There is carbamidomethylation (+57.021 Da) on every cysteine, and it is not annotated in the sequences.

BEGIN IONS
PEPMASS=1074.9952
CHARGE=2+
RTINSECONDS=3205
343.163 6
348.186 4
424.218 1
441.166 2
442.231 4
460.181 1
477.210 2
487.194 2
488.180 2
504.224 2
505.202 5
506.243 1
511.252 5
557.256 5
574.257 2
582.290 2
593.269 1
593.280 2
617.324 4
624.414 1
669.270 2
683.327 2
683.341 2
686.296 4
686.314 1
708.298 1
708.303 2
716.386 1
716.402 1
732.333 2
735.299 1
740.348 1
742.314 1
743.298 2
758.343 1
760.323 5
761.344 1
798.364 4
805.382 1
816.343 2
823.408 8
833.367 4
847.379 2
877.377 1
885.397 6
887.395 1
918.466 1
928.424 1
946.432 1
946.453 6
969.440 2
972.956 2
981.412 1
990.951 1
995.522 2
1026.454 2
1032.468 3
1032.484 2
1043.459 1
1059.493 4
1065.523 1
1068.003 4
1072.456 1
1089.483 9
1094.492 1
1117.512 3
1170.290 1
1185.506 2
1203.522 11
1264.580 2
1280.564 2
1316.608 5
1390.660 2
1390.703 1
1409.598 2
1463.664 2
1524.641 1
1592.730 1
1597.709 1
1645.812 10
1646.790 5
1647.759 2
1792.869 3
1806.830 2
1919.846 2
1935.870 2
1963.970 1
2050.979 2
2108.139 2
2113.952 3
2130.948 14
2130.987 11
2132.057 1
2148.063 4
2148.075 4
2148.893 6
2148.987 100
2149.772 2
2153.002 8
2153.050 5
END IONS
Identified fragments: y3+ = 348.186 | y4+ = 511.252 | y5+ = 582.290 | y6+ = 683.341 | y7+ = 798.364 | y8+ = 885.397 | y9+ = 1032.468 | y10+ = 1089.483 | y11+ = 1203.522 | y12+ = 1316.608 | y13+ = 1463.664 | y13++ = 732.333 | y14+ = 1592.730 | y16+ = 1806.830 | y17+ = 1935.870 | b3+ = 343.163 | b4+ = 442.231 | b5+ = 557.256 | b6+ = 686.296 | b7+ = 833.367 | b8+ = 946.453 | b10+ = 1117.512 | b11+ = 1264.580 | y10-NH3+ = 1072.456 | y11-H2O+ = 1185.506 | y11-H2O++ = 593.269 | b4-H2O+ = 424.218 | b6-NH3+ = 669.270 | b7-NH3+ = 816.343 | b8-H2O+ = 928.424 | b9-NH3+ = 1043.459 | precursor+ = 2148.987
Leading candidate: VNEVDEFLNGFSDTAYSNK - very high, 99%
PTMs: none
Precursor error: +5.2 ppm
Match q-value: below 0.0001
Source protein: DUF4270 family protein (D1632_15710, A0A3M7L9W1)
Organism: Chryseobacterium nematophagum
Observed mass: 2147.976 Da
Stretches of unproven order: V1-N2, S17-K19

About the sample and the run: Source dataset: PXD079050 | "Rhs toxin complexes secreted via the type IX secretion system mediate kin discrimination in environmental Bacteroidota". Sample from Chryseobacterium nematophagum. Experimental condition: material: culture supernatant (secreted proteins); time: overnight culture; extract: TCA precipitation. The protein sample was treated with trypsin for digestion. These spectra were measured on timsTOF HT.